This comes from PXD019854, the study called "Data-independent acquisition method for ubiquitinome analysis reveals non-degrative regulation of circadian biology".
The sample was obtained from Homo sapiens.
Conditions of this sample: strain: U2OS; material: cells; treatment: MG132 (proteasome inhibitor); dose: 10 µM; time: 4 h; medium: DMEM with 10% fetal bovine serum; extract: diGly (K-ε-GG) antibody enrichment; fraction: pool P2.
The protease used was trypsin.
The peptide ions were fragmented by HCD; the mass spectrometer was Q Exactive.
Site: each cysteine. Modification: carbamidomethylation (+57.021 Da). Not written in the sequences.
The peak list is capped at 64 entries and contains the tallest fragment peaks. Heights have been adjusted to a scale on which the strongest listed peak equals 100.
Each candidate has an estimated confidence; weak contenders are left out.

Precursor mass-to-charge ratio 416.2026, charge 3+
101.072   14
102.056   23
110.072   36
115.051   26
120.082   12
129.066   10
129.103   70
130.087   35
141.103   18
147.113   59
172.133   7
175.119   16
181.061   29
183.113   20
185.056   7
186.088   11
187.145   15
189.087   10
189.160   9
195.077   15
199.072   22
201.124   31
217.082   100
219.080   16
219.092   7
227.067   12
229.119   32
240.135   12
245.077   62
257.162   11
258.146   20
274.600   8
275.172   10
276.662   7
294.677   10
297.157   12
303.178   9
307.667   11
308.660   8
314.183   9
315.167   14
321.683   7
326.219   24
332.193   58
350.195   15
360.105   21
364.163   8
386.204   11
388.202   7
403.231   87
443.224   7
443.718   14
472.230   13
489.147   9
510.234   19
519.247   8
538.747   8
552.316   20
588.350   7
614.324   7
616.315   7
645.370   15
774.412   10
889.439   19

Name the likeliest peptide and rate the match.
1) IDEDEK[+114.0429]AGQK (99%)

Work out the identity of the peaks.
y1	147.11
y2	275.17
y3	332.19
y4	403.23
y5	645.37
y6	774.41
y7	889.44
b2	229.12
y1-H2O	129.10
y1-NH3	130.09
y2-H2O	257.16
y2-NH3	258.15
y3-H2O	314.18
y3-NH3	315.17
y4-NH3	386.20
a2	201.12
int(DED)	360.11
int(EK[+114.0429]A)	443.22
int(DEDE)	489.15
Imm-Q	101.07
Imm-E	102.06